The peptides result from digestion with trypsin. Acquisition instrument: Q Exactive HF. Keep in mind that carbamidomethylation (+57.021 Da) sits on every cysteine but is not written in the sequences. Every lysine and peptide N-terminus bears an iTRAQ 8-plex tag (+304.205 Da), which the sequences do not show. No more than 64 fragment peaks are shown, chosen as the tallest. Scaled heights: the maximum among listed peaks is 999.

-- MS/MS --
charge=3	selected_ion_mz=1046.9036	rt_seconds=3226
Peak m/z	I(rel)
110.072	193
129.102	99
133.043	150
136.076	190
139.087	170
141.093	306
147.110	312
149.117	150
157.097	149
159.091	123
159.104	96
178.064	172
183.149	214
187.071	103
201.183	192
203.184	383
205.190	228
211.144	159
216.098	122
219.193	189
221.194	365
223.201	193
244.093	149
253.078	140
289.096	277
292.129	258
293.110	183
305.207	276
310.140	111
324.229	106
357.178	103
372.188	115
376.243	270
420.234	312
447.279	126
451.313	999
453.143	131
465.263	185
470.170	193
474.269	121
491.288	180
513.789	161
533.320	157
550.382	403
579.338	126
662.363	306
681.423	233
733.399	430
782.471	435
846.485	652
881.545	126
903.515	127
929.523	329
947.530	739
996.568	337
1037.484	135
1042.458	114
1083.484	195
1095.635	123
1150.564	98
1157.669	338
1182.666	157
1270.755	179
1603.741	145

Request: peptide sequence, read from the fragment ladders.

Precursor neutral mass is 3137.689 Da (m/z 1046.9036, charge state 3+).

For the y series, read from the C-terminus and start from water plus a proton (19.018):
y1 451.313: +432.295 = K(+304.21)
y2 550.382: +99.069 = V
y3 681.423: +131.041 = M
y4 782.471: +101.048 = T
y5 881.545: +99.074 = V
y6 996.568: +115.023 = D
y7 1095.635: +99.067 = V
y8 1182.666: +87.031 = S
MH+ - last y ion: 1956.03 = a gap, not read here

Starting from a proton (1.007), the b series reads from the N-terminus:
b1 420.234: +419.227 = D with the terminal +304.21
b2 533.320: +113.086 = L/I
b3 662.363: +129.043 = E
b4 733.399: +71.036 = A
b5 846.485: +113.086 = L/I
b6 947.530: +101.045 = T
b8 1157.669: +210.139 = a gap that could be L/I + P
b9 1270.755: +113.086 = L/I

Given the precursor mass, the b ion at 1270.755 and the y ion at 1182.666 break bonds that are 686.28 apart: a gap, not read here

Result: DLEALT<210.139>L<686.28>SVDVTMVK, incomplete where a mass is shown. L = Leu or Ile.

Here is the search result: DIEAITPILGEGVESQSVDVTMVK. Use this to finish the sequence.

PI weighs 210.137, for the gap of 210.139.
GEGVESQ weighs 686.287, for the gap of 686.28.
Peptide mass: 3137.699 Da (calculated).

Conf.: 99%
Marked peaks: 129.102 is internal GV-CO; 157.097 is internal GV; 183.149 is internal PI-CO; 187.071 is internal GE; 211.144 is internal PI; 216.098 is internal SQ; 244.093 is internal GEG; 324.229 is internal PIL; 357.178 is internal LGEG; 420.234 is b1+; 451.313 is y1+; 533.320 is b2+; 550.382 is y2+; 662.363 is b3+; 681.423 is y3+; 733.399 is b4+; 782.471 is y4+; 846.485 is b5+; 881.545 is y5+; 929.523 is b6-H2O+; 947.530 is b6+; 996.568 is y6+; 1095.635 is y7+; 1157.669 is b8+; 1182.666 is y8+; 1270.755 is b9+